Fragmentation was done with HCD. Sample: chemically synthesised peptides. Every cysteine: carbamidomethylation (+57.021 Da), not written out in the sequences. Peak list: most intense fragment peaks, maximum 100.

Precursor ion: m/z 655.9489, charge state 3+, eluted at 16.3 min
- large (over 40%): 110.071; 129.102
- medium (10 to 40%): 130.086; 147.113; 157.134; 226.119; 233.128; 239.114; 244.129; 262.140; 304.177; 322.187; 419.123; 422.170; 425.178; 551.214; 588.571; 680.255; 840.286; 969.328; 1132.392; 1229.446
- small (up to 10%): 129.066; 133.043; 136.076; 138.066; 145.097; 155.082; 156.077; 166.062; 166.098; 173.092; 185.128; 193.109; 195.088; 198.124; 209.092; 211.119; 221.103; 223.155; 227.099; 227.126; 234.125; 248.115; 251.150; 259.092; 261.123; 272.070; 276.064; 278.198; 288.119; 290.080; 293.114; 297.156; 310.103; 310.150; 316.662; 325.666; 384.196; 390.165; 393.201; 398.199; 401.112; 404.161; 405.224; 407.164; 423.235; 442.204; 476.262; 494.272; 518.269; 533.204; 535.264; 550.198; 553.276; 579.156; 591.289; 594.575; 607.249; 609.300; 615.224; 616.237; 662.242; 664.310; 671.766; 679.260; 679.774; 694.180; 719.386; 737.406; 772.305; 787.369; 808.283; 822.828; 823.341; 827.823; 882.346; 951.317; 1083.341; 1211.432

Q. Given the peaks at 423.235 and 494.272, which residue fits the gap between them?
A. Observed difference: 71.037. Matching residue: alanine (A). Residue mass: 71.037.

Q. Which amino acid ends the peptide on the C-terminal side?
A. Lysine, K.

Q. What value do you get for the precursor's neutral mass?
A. The expression (m/z − 1.00728) × 3 evaluates to 1964.825 Da.

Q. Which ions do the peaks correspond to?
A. y1 147.113; y2 262.140; y3 422.170; y4 551.214; y5 680.255; y6 840.286; y7 969.328; y8 1132.392; y9 1229.446; y9^2 615.224; y12^2 772.305; y13^2 822.828; y14^3 594.575; b2 185.128; b3 322.187; b4 423.235; b5 494.272; b6 609.300; y1-H2O 129.102; y1-NH3 130.086; y2-H2O 244.129; y3-H2O 404.161; y4-H2O 533.204; y5-H2O 662.242; y7-H2O 951.317; y9-H2O 1211.432; y14-H2O^2 882.346; b3-H2O 304.177; b4-H2O 405.224; b5-H2O 476.262; b6-H2O 591.289; b7-H2O 719.386; a2 157.134; internal TA-CO 145.097; internal TA-H2O 155.082; internal TA 173.092; internal HT-CO 211.119; internal HT-H2O 221.103; internal LH-CO 223.155; internal PY-CO 233.128; internal HT 239.114; internal LH 251.150; internal EE 259.092; internal PY 261.123; internal EC-H2O 272.070; internal CD 276.064; internal TAD 288.119; internal EC 290.080; internal YE 293.114; internal HTA 310.150; internal PYE 390.165; internal ECE-H2O 401.112; internal ECE 419.123; internal HTAD 425.178; internal PYEC 550.198; internal CEEC 579.156; internal PYECEE 808.283; immonium H 110.071; immonium C(cam) 133.043; immonium Y 136.076

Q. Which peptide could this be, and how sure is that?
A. ALHTADKPYECEECDK (0.99)